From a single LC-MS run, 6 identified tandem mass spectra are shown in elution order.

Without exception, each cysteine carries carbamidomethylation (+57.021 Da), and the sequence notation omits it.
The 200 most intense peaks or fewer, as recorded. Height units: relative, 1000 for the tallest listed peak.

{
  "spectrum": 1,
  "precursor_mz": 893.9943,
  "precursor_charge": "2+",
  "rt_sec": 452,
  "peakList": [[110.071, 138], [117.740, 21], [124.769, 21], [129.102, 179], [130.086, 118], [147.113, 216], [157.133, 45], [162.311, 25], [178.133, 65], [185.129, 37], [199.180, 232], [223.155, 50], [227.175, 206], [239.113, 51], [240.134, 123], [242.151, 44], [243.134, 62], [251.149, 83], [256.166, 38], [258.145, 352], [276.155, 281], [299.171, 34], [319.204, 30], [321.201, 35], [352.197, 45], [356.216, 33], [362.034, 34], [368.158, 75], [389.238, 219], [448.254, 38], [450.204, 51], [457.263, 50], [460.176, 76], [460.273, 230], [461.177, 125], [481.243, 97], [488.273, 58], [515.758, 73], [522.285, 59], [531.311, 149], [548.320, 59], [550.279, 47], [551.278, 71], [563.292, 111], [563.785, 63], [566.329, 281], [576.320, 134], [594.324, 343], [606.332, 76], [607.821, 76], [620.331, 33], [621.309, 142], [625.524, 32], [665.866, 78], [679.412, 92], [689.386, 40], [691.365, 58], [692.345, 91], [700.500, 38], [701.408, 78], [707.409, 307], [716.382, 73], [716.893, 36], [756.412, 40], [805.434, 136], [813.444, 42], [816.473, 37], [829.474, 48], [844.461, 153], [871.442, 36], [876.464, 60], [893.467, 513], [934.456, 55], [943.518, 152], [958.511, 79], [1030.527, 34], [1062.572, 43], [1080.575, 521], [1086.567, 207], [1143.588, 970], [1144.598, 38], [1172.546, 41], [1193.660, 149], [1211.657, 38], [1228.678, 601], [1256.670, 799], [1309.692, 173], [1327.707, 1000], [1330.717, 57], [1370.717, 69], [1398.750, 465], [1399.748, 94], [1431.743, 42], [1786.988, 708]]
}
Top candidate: LLETHIHNQGLAAIEK
Chance of being right: 99%
Identified fragments:
* 110.071 = imm. H
* 129.102 = y1-H2O
* 130.086 = y1-NH3
* 147.113 = y1
* 157.133 = internal LA-CO
* 185.129 = internal LA
* 199.180 = a2
* 223.155 = internal HI-CO
* 227.175 = b2
* 239.113 = internal TH
* 242.151 = internal GLA
* 243.134 = internal LE
* 251.149 = internal HI
* 256.166 = internal LAA
* 258.145 = y2-H2O
* 276.155 = y2
* 299.171 = internal QGL
* 352.197 = internal THI
* 356.216 = b3
* 368.158 = internal ETH
* 389.238 = y3
* 457.263 = b4
* 460.273 = y4
* 531.311 = y5
* 563.292 = b10-H2O++
* 563.785 = b10-NH3++
* 566.329 = a5
* 576.320 = b5-H2O
* 594.324 = b5
* 620.331 = b11-NH3++
* 665.866 = y12++
* 679.412 = a6
* 689.386 = b6-H2O
* 691.365 = b13-NH3++
* 701.408 = y7
* 707.409 = b6
* 716.382 = y13++
* 756.412 = b14++
* 816.473 = a7
* 829.474 = y8
* 844.461 = b7
* 943.518 = y9
* 958.511 = b8
* 1062.572 = y10-H2O
* 1080.575 = y10
* 1086.567 = b9
* 1143.588 = b10
* 1144.598 = b10 isotope
* 1193.660 = y11
* 1228.678 = a11
* 1256.670 = b11
* 1309.692 = b12-H2O
* 1327.707 = b12
* 1330.717 = y12
* 1398.750 = b13
* 1399.748 = b13 isotope

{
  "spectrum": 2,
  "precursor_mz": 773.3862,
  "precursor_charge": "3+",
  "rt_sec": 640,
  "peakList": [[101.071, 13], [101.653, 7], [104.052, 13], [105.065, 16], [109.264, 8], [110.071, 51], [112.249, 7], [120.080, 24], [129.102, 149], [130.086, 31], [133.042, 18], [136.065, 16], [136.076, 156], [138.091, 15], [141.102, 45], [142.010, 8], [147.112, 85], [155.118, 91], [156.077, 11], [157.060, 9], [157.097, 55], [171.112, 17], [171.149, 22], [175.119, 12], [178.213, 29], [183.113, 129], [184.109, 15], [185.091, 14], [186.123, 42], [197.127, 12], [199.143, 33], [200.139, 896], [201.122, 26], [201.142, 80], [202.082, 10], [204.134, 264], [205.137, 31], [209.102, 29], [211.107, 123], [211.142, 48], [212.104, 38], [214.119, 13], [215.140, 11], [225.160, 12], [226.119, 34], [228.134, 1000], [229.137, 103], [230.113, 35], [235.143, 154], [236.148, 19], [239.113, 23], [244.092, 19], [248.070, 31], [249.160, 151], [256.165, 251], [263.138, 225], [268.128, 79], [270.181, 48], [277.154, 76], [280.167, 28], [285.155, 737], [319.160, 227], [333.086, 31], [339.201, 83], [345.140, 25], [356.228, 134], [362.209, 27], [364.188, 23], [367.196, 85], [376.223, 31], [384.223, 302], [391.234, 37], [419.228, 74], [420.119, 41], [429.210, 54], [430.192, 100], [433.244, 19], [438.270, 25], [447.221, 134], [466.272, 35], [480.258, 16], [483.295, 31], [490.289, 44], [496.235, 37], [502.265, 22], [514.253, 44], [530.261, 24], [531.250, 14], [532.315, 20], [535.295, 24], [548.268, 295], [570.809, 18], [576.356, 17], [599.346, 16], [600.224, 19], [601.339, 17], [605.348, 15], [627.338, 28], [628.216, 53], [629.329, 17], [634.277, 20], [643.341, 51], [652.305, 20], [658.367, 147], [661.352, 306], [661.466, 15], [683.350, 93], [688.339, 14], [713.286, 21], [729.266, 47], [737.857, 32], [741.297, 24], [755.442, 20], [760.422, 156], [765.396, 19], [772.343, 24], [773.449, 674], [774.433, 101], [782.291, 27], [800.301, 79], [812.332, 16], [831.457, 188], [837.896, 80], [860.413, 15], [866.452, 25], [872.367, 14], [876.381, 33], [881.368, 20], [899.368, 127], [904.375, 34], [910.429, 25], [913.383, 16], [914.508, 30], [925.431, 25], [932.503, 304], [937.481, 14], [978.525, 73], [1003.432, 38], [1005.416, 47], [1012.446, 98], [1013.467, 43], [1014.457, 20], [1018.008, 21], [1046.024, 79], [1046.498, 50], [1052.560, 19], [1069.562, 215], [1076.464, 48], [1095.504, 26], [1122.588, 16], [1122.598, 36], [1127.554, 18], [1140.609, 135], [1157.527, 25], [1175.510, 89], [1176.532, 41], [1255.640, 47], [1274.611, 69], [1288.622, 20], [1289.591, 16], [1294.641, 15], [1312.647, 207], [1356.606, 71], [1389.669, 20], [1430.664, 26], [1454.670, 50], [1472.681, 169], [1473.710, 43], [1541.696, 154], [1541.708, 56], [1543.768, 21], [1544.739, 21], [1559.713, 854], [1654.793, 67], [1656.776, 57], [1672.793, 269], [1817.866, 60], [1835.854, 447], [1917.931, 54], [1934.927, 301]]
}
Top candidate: NLGVVYISCGDAHTAVLTQDGK
Chance of being right: 99%
Identified fragments:
* 101.071 = imm. Q
* 110.071 = imm. H
* 129.102 = y1-H2O
* 130.086 = y1-NH3
* 133.042 = imm. C(cam)
* 136.076 = imm. Y
* 147.112 = y1
* 157.097 = internal GV
* 171.112 = internal LG
* 171.149 = internal VV-CO
* 183.113 = internal IS-H2O
* 186.123 = y2-H2O
* 197.127 = internal LT-H2O
* 199.143 = internal VV
* 200.139 = a2
* 201.122 = internal IS
* 201.142 = a2 isotope
* 204.134 = y2
* 205.137 = y2 isotope
* 209.102 = internal AH
* 211.107 = b2-NH3
* 212.104 = internal TQ-H2O
* 215.140 = internal LT
* 228.134 = b2
* 229.137 = b2 isotope
* 230.113 = internal TQ
* 235.143 = internal VY-CO
* 236.148 = internal VY-CO isotope
* 239.113 = internal HT
* 244.092 = internal QD
* 248.070 = internal SC
* 249.160 = internal YI-CO
* 256.165 = internal GVV
* 263.138 = internal VY
* 268.128 = b3-NH3
* 270.181 = internal LGV
* 277.154 = internal YI
* 285.155 = b3
* 319.160 = y3
* 333.086 = internal CGD
* 345.140 = internal TQD
* 356.228 = a4
* 362.209 = internal VVY
* 364.188 = internal YIS
* 367.196 = b4-NH3
* 376.223 = internal VYI
* 384.223 = b4
* 419.228 = internal GVVY
* 420.119 = internal SCGD
* 429.210 = y4-H2O
* 430.192 = y4-NH3
* 447.221 = y4
* 483.295 = b5
* 530.261 = y5-H2O
* 548.268 = y5
* 570.809 = y11++
* 629.329 = b6-NH3
* 643.341 = y6-H2O
* 661.352 = y6
* 760.422 = y7
* 831.457 = y8
* 932.503 = y9
* 1046.498 = b10-NH3
* 1069.562 = y10
* 1122.598 = y11-H2O
* 1140.609 = y11
* 1294.641 = y13-H2O
* 1312.647 = y13
* 1454.670 = y14-H2O
* 1472.681 = y14
* 1541.696 = y15-H2O
* 1541.708 = b15-NH3
* 1559.713 = y15
* 1654.793 = y16-H2O
* 1672.793 = y16
* 1835.854 = y17
* 1934.927 = y18

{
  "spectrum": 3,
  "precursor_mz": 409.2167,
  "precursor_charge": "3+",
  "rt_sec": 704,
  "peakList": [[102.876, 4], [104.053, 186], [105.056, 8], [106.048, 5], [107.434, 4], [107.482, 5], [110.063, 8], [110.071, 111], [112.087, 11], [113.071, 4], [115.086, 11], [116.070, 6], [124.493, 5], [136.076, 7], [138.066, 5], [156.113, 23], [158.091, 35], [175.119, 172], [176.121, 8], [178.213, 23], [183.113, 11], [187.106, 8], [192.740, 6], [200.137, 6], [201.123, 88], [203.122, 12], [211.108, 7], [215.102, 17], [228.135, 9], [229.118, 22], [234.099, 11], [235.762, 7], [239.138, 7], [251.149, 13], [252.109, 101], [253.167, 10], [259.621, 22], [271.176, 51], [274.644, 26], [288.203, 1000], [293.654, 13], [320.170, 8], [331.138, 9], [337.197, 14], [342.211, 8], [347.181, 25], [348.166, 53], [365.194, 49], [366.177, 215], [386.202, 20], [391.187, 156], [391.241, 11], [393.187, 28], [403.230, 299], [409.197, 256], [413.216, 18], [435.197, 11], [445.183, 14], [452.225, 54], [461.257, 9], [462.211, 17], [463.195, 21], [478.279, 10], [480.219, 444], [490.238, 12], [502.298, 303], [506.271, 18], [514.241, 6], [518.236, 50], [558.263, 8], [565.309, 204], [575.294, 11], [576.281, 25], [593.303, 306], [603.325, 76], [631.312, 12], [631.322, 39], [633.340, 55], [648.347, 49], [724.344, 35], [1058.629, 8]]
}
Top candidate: DLHNLMVDLR
Chance of being right: 99%
Identified fragments:
* 104.053 = imm. M
* 105.056 = imm. M isotope
* 110.071 = imm. H
* 112.087 = imm. R-NH3
* 158.091 = y1-NH3
* 175.119 = y1
* 176.121 = y1 isotope
* 187.106 = internal VD-CO
* 200.137 = internal NL-CO
* 201.123 = a2
* 211.108 = b2-H2O
* 215.102 = internal VD
* 228.135 = internal NL
* 229.118 = b2
* 251.149 = internal LH
* 252.109 = internal HN
* 271.176 = y2-NH3
* 288.203 = y2
* 348.166 = b3-H2O
* 365.194 = internal LHN
* 366.177 = b3
* 386.202 = y3-NH3
* 403.230 = y3
* 452.225 = a4
* 462.211 = b4-H2O
* 463.195 = b4-NH3
* 478.279 = internal LHNL
* 480.219 = b4
* 502.298 = y4
* 565.309 = a5
* 575.294 = b5-H2O
* 576.281 = b5-NH3
* 593.303 = b5
* 633.340 = y5
* 724.344 = b6

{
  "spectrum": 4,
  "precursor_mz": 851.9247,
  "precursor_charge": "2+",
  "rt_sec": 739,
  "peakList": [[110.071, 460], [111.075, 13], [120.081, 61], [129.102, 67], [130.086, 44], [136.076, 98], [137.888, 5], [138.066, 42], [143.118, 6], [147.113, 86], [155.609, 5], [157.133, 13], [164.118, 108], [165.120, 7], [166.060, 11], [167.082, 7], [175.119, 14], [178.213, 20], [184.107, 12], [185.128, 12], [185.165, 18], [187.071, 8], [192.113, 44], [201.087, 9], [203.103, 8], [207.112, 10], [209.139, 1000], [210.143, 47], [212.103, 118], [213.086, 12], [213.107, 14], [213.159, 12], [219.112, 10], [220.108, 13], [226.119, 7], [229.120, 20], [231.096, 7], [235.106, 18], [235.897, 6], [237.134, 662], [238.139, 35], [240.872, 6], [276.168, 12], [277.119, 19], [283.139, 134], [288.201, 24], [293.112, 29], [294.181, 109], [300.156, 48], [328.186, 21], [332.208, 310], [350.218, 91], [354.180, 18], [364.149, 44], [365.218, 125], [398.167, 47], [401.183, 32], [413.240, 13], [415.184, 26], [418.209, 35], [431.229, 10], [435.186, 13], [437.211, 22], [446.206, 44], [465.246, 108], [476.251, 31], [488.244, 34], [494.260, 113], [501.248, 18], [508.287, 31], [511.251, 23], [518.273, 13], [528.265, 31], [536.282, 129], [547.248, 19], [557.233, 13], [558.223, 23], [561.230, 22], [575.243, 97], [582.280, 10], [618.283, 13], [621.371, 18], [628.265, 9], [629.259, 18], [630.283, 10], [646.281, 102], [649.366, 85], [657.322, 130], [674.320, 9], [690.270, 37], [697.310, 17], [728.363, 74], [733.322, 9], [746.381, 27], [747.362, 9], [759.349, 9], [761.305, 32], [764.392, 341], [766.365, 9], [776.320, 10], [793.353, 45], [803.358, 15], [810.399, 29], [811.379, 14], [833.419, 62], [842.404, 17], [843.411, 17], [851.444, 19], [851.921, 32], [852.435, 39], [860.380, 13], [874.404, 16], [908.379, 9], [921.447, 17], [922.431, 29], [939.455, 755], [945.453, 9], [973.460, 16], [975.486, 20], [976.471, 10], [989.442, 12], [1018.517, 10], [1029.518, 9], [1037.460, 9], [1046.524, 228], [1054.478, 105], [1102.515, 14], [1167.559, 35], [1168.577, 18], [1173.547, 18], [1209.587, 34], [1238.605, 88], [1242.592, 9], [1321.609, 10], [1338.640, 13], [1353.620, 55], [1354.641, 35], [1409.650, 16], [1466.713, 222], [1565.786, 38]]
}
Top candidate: HVLDALDPNAYEAFK
Chance of being right: 99%
Identified fragments:
* 110.071 = imm. H
* 111.075 = imm. H isotope
* 120.081 = imm. F
* 129.102 = y1-H2O
* 130.086 = y1-NH3
* 136.076 = imm. Y
* 147.113 = y1
* 157.133 = internal AL-CO
* 184.107 = internal PN-CO
* 185.128 = internal AL
* 185.165 = internal VL-CO
* 187.071 = internal DA
* 201.087 = internal EA
* 207.112 = internal AY-CO
* 209.139 = a2
* 210.143 = a2 isotope
* 212.103 = internal PN
* 213.086 = internal DP
* 213.107 = internal PN isotope
* 213.159 = internal VL
* 219.112 = internal AF
* 229.120 = internal LD
* 235.106 = internal AY
* 237.134 = b2
* 238.139 = b2 isotope
* 276.168 = y2-H2O
* 283.139 = internal PNA
* 293.112 = internal YE
* 294.181 = y2
* 300.156 = internal LDA
* 328.186 = internal VLD
* 332.208 = b3-H2O
* 350.218 = b3
* 364.149 = internal AYE
* 365.218 = y3
* 398.167 = internal DPNA
* 413.240 = internal LDAL
* 415.184 = internal DALD
* 431.229 = b8++
* 435.186 = internal AYEA
* 446.206 = internal PNAY
* 465.246 = b4
* 476.251 = y4-H2O
* 488.244 = b9++
* 494.260 = y4
* 508.287 = a5
* 518.273 = b5-H2O
* 536.282 = b5
* 575.243 = internal PNAYE
* 621.371 = a6
* 646.281 = internal PNAYEA
* 649.366 = b6
* 657.322 = y5
* 728.363 = y6
* 746.381 = b7-H2O
* 764.392 = b7
* 842.404 = y7
* 843.411 = precursor-NH3++
* 851.921 = precursor++
* 921.447 = y8-H2O
* 922.431 = y8-NH3
* 939.455 = y8
* 975.486 = b9
* 1037.460 = y9-NH3
* 1046.524 = b10
* 1054.478 = y9
* 1167.559 = y10
* 1209.587 = b11
* 1238.605 = y11
* 1321.609 = b12-NH3
* 1338.640 = b12
* 1353.620 = y12
* 1466.713 = y13
* 1565.786 = y14

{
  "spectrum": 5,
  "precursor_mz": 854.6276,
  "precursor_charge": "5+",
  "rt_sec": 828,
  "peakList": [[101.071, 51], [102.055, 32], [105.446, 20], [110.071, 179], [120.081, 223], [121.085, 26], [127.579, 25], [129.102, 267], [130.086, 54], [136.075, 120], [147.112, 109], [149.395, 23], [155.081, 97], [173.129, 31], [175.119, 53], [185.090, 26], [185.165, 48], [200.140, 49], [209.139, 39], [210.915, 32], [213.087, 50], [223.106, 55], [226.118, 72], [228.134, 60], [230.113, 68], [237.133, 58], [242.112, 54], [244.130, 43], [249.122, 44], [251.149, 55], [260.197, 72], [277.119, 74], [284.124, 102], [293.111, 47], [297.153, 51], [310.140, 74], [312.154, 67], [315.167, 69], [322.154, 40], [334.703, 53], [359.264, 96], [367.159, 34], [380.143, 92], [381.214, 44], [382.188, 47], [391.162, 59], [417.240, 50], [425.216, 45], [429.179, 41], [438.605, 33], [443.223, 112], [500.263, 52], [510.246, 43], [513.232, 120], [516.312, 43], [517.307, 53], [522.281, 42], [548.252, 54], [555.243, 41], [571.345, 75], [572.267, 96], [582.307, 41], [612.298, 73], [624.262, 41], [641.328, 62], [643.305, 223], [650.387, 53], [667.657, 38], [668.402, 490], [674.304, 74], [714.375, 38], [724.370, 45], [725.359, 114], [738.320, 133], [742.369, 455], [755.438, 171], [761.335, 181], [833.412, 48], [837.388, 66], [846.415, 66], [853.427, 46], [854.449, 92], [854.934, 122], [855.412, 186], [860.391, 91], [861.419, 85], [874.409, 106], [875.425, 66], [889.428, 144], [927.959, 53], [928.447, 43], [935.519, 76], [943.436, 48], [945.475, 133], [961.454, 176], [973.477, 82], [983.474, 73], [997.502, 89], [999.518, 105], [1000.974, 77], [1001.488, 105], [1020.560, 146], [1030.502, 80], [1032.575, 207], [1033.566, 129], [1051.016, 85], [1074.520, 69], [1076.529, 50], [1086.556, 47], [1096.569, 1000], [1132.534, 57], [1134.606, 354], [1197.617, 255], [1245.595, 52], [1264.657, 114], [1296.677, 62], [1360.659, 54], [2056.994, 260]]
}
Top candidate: ADKQEAVFENLDKPGETQVISYEMLHVTPPM[Oxidation]SPPDVLK
Chance of being right: 98%
Identified fragments:
* 101.071 = imm. Q
* 102.055 = imm. E
* 110.071 = imm. H
* 120.081 = imm. F
* 121.085 = imm. F isotope
* 129.102 = y1-H2O
* 130.086 = y1-NH3
* 136.075 = imm. Y
* 147.112 = y1
* 155.081 = internal PG
* 185.090 = internal SP
* 200.140 = internal NL-CO
* 209.139 = internal HV-CO
* 213.087 = internal PD
* 228.134 = internal NL
* 230.113 = internal TQ
* 237.133 = internal HV
* 244.130 = internal DK
* 249.122 = internal FE-CO
* 251.149 = internal LH
* 260.197 = y2
* 277.119 = internal FE
* 284.124 = internal PGE
* 293.111 = internal YE
* 297.153 = b3-H2O
* 310.140 = internal PPD
* 312.154 = internal PDV
* 315.167 = b3
* 322.154 = b6++
* 334.703 = y6++
* 359.264 = y3
* 380.143 = internal SYE
* 382.188 = internal MLH
* 391.162 = internal FEN
* 425.216 = b4-H2O
* 429.179 = internal PPM[Oxidation]S
* 443.223 = b4
* 500.263 = y9++
* 513.232 = internal PGETQ
* 555.243 = b5-NH3
* 571.345 = y5
* 572.267 = b5
* 612.298 = internal PGETQV
* 643.305 = b6
* 650.387 = y6-H2O
* 667.657 = b18+++
* 668.402 = y6
* 714.375 = a7
* 724.370 = b7-H2O
* 725.359 = b7-NH3
* 742.369 = b7
* 755.438 = y7
* 833.412 = y22+++
* 889.428 = b8
* 927.959 = b17-H2O++
* 928.447 = b17-NH3++
* 935.519 = y9-CH4SO
* 999.518 = y9
* 1000.974 = b18++
* 1032.575 = y10-CH4SO
* 1076.529 = y19-H2O++
* 1096.569 = y10
* 1132.534 = b10
* 1197.617 = y11
* 1245.595 = b11
* 1296.677 = y12
* 1360.659 = b12
* 2056.994 = y18

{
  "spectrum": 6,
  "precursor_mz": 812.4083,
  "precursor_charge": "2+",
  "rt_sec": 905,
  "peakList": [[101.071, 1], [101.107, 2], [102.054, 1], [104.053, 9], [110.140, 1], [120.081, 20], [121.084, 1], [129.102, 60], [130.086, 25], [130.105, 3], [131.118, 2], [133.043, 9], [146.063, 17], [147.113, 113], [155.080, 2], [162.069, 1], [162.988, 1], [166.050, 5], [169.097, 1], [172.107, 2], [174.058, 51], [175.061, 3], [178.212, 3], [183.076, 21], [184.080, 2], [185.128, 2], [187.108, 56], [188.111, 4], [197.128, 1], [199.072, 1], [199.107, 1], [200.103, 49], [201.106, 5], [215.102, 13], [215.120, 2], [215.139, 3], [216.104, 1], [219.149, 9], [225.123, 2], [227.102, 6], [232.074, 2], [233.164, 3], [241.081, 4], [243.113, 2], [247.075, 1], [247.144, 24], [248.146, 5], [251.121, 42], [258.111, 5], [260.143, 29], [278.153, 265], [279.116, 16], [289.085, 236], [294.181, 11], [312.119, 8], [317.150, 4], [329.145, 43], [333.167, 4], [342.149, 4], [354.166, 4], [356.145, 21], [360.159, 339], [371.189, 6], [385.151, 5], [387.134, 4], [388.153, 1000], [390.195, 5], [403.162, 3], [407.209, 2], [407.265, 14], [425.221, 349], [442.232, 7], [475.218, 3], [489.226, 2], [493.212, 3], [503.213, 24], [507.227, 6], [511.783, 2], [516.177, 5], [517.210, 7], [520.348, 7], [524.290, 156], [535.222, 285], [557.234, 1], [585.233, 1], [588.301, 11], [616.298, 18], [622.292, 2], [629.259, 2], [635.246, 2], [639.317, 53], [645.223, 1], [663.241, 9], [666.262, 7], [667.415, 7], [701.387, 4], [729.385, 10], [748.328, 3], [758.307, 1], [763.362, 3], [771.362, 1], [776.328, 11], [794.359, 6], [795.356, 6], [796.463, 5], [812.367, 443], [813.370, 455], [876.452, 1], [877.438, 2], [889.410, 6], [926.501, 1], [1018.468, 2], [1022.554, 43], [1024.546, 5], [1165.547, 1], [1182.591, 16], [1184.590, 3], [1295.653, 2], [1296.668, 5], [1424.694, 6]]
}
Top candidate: AQELCPEEFILFK
Chance of being right: 90%
Identified fragments:
* 101.071 = imm. Q
* 101.107 = imm. K
* 102.054 = imm. E
* 120.081 = imm. F
* 121.084 = imm. F isotope
* 129.102 = y1-H2O
* 130.086 = y1-NH3
* 130.105 = y1-H2O isotope
* 133.043 = imm. C(cam)
* 147.113 = y1
* 172.107 = a2
* 183.076 = b2-NH3
* 184.080 = b2-NH3 isotope
* 200.103 = b2
* 201.106 = b2 isotope
* 294.181 = y2
* 312.119 = b3-NH3
* 329.145 = b3
* 407.265 = y3
* 442.232 = b4
* 511.783 = y8++
* 520.348 = y4
* 585.233 = b5-NH3
* 667.415 = y5
* 796.463 = y6
* 1022.554 = y8
* 1182.591 = y9

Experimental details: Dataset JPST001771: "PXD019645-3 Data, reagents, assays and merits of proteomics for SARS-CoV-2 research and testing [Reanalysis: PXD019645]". Enzyme: trypsin. Instrument: Orbitrap Fusion Lumos.